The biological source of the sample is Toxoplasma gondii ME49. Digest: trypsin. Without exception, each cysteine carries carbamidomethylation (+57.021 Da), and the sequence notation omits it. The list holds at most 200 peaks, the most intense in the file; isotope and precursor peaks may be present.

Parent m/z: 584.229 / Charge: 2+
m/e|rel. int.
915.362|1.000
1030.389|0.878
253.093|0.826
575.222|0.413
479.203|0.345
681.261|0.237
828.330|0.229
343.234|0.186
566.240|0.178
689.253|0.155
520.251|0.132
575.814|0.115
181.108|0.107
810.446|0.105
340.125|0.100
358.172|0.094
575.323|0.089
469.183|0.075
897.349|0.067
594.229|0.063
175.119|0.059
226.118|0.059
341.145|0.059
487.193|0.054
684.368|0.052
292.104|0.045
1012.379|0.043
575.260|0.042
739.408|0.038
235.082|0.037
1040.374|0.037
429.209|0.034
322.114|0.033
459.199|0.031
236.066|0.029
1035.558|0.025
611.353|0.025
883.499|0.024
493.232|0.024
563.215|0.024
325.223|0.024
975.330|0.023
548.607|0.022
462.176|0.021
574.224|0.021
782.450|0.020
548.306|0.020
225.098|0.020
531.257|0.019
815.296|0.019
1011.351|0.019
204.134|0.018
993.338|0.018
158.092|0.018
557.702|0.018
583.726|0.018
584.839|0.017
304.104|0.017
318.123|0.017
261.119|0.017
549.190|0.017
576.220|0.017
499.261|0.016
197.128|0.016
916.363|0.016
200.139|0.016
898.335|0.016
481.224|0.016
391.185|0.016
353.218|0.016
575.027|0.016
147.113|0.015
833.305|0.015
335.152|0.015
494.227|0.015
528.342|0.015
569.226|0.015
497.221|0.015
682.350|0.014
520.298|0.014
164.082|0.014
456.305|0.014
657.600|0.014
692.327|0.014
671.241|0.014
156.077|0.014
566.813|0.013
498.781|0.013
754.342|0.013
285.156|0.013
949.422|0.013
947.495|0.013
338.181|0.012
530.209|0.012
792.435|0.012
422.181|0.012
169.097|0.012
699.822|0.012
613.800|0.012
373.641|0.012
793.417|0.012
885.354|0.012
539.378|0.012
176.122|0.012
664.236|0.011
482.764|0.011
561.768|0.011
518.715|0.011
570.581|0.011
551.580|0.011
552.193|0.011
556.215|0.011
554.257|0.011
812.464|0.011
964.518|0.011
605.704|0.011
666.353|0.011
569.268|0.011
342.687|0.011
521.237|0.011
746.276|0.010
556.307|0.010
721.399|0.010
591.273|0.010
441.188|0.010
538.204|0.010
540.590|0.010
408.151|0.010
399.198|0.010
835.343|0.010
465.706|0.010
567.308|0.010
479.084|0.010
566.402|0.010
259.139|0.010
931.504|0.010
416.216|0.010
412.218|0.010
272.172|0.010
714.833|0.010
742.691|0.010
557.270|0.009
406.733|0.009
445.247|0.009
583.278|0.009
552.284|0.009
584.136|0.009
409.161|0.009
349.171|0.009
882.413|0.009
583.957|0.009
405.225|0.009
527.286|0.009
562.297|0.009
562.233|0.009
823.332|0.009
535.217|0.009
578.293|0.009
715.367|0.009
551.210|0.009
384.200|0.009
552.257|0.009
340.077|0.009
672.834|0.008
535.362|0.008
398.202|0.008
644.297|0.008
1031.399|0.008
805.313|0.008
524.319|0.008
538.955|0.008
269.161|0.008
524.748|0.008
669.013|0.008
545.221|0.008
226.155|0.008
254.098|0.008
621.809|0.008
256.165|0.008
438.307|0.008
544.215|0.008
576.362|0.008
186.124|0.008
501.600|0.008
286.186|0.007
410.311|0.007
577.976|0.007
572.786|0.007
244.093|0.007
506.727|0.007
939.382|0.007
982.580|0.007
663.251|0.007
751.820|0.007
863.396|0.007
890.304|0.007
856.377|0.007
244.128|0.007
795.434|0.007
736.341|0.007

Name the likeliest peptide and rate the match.
HDSFSDGSCR - high, 99%

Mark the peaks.
y1-NH3: 158.092
y1: 175.119
y1 isotope: 176.122
a2: 225.098
b2-H2O: 235.082
b2: 253.093
b2 isotope: 254.098
y2-NH3: 318.123
b3-H2O: 322.114
y2: 335.152
b3: 340.125
b7++: 373.641
b8-H2O++: 408.151
y3: 422.181
a4: 459.199
y4-NH3: 462.176
b4-H2O: 469.183
y4: 479.203
b4: 487.193
b5-H2O: 556.215
b5: 574.224
precursor-H2O++: 575.222
y5: 594.229
y6-H2O: 663.251
y6-NH3: 664.236
b6-H2O: 671.241
y6: 681.261
b6: 689.253
b7: 746.276
a8: 805.313
b8-H2O: 815.296
y7: 828.330
b8: 833.305
y8-H2O: 897.349
y8-NH3: 898.335
y8: 915.362
y8 isotope: 916.363
b9-H2O: 975.330
b9: 993.338
y9-H2O: 1012.379
y9: 1030.389
y9 isotope: 1031.399
Probably co-isolated: QGVAKPASPQGK/2 at m/z 584.33, with y1 147.113, y2 204.134, b3 285.156, y7 684.368, b8 739.408, y8 812.464, y9 883.499, b10 964.518